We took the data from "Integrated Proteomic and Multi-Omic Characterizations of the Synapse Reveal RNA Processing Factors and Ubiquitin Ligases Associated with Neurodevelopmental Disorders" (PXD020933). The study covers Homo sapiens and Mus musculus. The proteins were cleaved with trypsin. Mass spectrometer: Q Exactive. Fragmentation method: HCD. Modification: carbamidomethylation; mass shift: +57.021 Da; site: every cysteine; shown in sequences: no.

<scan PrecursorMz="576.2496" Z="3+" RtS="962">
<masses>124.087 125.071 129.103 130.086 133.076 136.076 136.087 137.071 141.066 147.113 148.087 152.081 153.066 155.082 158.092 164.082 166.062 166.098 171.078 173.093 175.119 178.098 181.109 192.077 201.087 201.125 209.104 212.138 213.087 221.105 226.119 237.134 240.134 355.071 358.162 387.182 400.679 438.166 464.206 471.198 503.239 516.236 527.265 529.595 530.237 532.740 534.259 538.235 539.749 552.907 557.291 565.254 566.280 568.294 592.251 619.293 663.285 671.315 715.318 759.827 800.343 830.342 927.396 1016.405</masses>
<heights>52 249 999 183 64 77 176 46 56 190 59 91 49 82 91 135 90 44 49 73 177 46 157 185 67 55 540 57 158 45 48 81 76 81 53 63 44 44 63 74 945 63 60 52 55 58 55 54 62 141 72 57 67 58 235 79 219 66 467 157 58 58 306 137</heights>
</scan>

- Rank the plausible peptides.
  AHGDGPQHPDPDPCAR [very high, 99%]

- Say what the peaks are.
    155.082 GP internal
  158.092 y_1-NH3
  175.119 y_1
  181.109 a_2
  209.104 b_2
  213.087 PD internal
  226.119 PQ internal
  358.162 y_6 2+
  400.679 b_8 2+
  438.166 b_5
  464.206 y_8 2+
  503.239 y_4
  532.740 y_9 2+
  663.285 b_7
  715.318 y_6
  759.827 y_14 2+
  800.343 b_8
  830.342 y_7
  927.396 y_8

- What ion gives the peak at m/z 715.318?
  That's y_6 at m/z 715.318, in other words the last 6 residues (PDPCAR), charge 1+.

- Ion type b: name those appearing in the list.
  b2, b5, b7 and b8.